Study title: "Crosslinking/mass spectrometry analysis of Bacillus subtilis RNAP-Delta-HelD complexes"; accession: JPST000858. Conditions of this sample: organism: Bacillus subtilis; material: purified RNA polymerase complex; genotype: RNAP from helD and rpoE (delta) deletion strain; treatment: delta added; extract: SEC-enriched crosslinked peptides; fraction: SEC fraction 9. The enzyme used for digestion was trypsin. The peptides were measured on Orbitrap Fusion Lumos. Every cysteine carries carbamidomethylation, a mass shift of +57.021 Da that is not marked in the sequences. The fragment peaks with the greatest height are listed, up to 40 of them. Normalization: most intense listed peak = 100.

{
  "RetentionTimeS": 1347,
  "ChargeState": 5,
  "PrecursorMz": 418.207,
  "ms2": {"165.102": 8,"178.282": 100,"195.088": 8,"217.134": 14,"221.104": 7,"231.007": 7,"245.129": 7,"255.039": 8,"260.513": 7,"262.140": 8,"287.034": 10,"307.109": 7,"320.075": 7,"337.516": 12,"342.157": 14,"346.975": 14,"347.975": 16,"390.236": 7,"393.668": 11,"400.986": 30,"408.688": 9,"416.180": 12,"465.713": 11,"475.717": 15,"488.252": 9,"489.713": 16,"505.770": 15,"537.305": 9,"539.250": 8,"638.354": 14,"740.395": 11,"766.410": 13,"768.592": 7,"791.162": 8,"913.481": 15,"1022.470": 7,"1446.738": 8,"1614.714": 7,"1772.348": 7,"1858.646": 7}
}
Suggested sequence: FGHQQNEHVPFQTFKDK
P(correct): 99%
PTMs: none | Molecular formula: C95H135N27O27 | Monoisotopic mass: 2086.0021 Da | Intensity explained: 26% | Cleavages seen: 9 of 16 | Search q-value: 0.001 | Precursor neutral mass: 2085.999 Da | Order not fixed by the main ion series: F1-H3, Q4-H8, D16-K17
Explained peaks: y2 (262.140); y3 (390.236); y4 (537.305); y5 (638.354); y6 (766.410); y7 (913.481); y8^2 (505.770); y8^3 (337.516); b3 (342.157); b8^2 (489.713); b9^2 (539.250)